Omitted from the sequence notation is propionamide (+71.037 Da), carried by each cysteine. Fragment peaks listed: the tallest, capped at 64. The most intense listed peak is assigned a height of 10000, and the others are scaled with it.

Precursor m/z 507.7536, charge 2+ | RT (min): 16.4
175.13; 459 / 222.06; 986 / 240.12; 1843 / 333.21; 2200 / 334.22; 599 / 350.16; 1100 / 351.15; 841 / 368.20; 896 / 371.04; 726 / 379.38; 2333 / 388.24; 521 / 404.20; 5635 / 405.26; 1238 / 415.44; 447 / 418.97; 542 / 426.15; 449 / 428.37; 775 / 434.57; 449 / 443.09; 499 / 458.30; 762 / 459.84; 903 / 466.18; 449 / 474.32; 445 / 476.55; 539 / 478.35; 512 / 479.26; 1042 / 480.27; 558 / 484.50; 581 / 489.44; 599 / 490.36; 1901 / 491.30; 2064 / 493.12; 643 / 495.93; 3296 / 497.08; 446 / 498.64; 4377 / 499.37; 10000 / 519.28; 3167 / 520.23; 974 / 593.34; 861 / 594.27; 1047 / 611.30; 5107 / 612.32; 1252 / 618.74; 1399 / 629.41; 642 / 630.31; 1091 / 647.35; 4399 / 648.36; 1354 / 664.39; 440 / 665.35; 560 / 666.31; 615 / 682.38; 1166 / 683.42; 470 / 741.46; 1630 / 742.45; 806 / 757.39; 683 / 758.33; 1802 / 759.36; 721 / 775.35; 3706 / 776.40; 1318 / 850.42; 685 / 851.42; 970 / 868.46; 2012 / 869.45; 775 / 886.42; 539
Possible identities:
#1 [Gln->pyro-Glu]-QKQQDAWK 99%
Theoretical neutral mass: 1013.4930 Da | Explained intensity: 64% | Bonds covered: 6 of 7 | Precursor neutral mass: 1013.493 Da
Annotation:
222.06: b2-H2O
240.12: b2
333.21: y2
350.16: b3-H2O
368.20: b3
379.38: y6-H2O++
388.24: y6++
404.20: y3
405.26: y3 iso1
478.35: b4-H2O
479.26: b4-NH3
498.64: precursor-H2O++
519.28: y4
520.23: y4 iso1
593.34: b5-H2O
594.27: b5-NH3
611.30: b5
612.32: b5 iso1
629.41: y5-H2O
630.31: y5-NH3
647.35: y5
648.36: y5 iso1
664.39: b6-H2O
665.35: b6-NH3
682.38: b6
683.42: b6 iso1
757.39: y6-H2O
758.33: y6-NH3
759.36: y6-NH3 iso1
775.35: y6
776.40: y6 iso1
850.42: b7-H2O
851.42: b7-NH3
868.46: b7
869.45: b7 iso1
886.42: y7-NH3

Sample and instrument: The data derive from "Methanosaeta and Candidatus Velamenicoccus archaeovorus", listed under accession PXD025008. Protein cleavage by trypsin. The mass spectrometer used was LTQ Orbitrap Velos, with CID as the fragmentation method. Low-resolution MS/MS; allow 0.5 m/z on fragment masses.